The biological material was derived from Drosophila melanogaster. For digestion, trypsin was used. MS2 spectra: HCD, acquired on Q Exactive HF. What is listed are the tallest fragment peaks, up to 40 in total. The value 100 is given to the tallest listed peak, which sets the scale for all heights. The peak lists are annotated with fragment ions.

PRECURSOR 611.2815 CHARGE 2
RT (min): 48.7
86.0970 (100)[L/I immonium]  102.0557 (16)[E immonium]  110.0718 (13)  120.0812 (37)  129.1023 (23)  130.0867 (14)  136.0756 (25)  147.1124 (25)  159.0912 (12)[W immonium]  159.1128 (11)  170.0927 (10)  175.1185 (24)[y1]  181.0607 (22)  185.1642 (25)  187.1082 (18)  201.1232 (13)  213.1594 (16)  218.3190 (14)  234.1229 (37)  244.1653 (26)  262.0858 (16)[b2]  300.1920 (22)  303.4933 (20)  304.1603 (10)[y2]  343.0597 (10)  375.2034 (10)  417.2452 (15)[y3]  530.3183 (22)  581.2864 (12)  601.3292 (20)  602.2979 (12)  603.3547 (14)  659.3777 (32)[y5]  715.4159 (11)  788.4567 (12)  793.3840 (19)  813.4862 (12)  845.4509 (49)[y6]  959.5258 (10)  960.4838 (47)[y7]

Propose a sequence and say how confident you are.
NM(ox)DWELLER - 99%

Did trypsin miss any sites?
Count: 0.

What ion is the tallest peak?
The signal at m/z 86.0970 corresponds to L/I immonium, namely the immonium ion of leucine or isoleucine.